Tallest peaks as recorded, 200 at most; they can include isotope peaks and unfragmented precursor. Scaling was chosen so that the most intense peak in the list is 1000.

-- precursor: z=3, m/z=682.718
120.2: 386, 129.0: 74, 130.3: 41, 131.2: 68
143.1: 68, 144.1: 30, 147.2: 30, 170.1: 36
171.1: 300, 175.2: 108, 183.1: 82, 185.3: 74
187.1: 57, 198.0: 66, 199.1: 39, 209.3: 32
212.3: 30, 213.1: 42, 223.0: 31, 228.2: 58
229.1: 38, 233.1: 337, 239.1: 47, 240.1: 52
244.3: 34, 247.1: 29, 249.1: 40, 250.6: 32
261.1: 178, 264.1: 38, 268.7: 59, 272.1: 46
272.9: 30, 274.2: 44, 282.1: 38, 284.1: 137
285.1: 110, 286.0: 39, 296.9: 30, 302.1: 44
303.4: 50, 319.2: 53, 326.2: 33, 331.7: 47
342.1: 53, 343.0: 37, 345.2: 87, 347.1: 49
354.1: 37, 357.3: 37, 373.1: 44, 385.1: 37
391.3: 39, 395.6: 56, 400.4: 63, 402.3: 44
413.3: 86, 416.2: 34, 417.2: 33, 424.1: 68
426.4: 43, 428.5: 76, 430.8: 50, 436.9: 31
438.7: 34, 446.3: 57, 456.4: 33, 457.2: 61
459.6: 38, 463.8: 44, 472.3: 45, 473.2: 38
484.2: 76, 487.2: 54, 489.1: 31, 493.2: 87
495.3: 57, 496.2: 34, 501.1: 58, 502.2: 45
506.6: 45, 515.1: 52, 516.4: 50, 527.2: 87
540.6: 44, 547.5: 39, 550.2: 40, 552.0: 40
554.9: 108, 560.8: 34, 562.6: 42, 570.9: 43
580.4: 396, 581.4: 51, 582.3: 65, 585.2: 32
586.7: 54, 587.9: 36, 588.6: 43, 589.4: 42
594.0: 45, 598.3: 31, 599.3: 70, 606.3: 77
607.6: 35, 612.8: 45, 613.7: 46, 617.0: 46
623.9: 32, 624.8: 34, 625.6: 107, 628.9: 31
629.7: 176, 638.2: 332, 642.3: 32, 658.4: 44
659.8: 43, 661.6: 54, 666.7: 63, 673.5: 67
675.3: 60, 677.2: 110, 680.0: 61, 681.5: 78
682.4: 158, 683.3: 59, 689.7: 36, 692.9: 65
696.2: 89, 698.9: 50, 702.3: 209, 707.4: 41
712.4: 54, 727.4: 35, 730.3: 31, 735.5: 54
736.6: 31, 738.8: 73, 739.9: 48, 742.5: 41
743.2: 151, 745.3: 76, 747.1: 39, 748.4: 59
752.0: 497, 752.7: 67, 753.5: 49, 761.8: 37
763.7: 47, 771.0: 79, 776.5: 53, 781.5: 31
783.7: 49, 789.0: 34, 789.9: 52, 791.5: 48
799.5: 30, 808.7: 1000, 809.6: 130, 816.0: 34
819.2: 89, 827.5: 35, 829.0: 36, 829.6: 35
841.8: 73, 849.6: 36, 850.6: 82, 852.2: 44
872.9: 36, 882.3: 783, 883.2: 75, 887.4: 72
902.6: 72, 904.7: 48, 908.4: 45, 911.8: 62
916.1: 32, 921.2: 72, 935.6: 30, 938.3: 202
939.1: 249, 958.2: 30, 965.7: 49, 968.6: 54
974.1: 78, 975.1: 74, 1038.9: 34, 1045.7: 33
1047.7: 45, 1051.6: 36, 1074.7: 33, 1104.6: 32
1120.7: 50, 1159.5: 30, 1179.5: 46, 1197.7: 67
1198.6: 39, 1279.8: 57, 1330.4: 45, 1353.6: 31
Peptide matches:
#1 VALFLVEDGVVRPVVYDR - secure
Molecular formula: C95H152N24O26; Calculated monoisotopic mass: 2045.1310 Da; Share of listed intensity explained: 30%; Backbone bonds with an ion: 8 of 17; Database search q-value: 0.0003; Measured neutral mass: 2045.132 Da; Order taken from the database: V1-A2, G9-D17
Assignments:
120.2,immonium F
171.1,b_2
175.2,y_1
284.1,b_3
413.3,b_4-18
580.4,y_10^2+
638.2,y_11^2+
702.3,y_12^2+
743.2,y_13-18^2+ or y_13-17^2+
752.0,y_13^2+
808.7,y_14^2+
882.3,y_15^2+

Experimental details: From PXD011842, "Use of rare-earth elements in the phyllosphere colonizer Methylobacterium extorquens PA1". This one is from Methylorubrum extorquens PA1. Sample conditions: strain: PA1; material: bacterial cells. Enzyme used for proteolysis: trypsin. Tandem mass spectra were obtained on Orbitrap Fusion by means of HCD fragmentation. The fragment scans are low resolution (about ±0.5 m/z).